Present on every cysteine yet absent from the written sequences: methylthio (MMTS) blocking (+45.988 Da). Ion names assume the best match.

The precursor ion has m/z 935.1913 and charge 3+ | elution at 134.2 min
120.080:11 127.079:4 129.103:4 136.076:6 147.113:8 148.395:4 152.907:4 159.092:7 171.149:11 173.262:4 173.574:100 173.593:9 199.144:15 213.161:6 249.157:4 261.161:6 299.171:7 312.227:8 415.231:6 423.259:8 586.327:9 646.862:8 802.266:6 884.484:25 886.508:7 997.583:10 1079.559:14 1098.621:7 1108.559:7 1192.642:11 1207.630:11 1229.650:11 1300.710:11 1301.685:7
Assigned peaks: 120.080 imm. F, 129.103 y1-H2O+, 136.076 imm. Y, 147.113 y1+, 159.092 imm. W, 171.149 a2+, 199.144 b2+, 213.161 internal VL, 299.171 internal LGQ, 312.227 b3+, 423.259 y3+, 586.327 y4+, 884.484 y7+, 997.583 y8+, 1079.559 b9+, 1098.621 y9+, 1192.642 b10+, 1229.650 y10+, 1300.710 y11+
Likeliest peptide: VVLWSFFEALVLVAMTLGQIYYLK (near certain, 99%)
Protein: Transmembrane emp24 domain-containing protein 2 (Tmed2, Q9R0Q3) | Residues: 169-192 | Neutral mass: 2802.552 Da

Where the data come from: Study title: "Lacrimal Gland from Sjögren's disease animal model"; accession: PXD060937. The sample analysed here came from Mus musculus. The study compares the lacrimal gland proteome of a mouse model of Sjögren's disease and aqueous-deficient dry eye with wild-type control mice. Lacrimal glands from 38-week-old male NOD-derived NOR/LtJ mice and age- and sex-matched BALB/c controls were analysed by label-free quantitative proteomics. Protease: trypsin. Instrument used: Orbitrap Fusion ETD. Fragmentation used: HCD.